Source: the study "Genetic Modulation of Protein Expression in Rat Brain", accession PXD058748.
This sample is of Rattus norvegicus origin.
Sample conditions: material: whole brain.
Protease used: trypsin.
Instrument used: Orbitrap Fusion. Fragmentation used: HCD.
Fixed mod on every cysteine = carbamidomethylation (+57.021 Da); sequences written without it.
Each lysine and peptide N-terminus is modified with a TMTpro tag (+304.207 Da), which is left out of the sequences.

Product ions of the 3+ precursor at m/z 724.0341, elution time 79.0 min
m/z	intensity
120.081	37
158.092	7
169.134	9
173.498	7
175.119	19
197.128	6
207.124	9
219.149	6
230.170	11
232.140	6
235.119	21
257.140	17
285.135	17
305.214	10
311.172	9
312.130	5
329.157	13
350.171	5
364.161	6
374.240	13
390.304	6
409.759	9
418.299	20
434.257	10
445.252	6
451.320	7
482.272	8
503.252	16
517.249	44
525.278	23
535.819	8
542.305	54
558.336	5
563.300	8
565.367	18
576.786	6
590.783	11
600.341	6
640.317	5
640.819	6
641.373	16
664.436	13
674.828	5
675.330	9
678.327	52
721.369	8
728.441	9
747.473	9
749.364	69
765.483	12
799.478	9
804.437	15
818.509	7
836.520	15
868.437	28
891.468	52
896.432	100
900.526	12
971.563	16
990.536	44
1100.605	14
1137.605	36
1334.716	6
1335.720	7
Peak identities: 175.119 y1+, 232.140 y2+, 445.252 y4+, 542.305 y5+, 641.373 y6+, 804.437 y7+, 891.468 y8+, 990.536 y9+, 1137.605 y10+, 434.257 b1+, 563.300 b2+, 678.327 b3+, 749.364 b4+, 896.432 b5+, 517.249 b6++, 590.783 b7++, 640.317 b8++, 158.092 y1-NH3+, 329.157 y3-NH3+, 525.278 y5-NH3+, 674.828 b9-H2O++, 721.369 a4+, 868.437 a5+, 169.134 int(VP-CO), 197.128 int(VP), 257.140 int(FH-CO), 285.135 int(FH), 311.172 int(PVN), 350.171 int(VSY), 120.081 imm. F, 305.214 cleaved tag, 640.819 b8++ M+1
Call: EEDAFHFVSYVPVNGR, near certain
Mods: only the fixed ones
Matched intensity: 70%
Cleavages seen: 14 of 15
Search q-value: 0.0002
From protein: Ubiquitin carboxyl-terminal hydrolase (Uchl5, A0ABK0LGX9)
Measured neutral mass: 2169.080 Da
Order taken from the database: V13-N14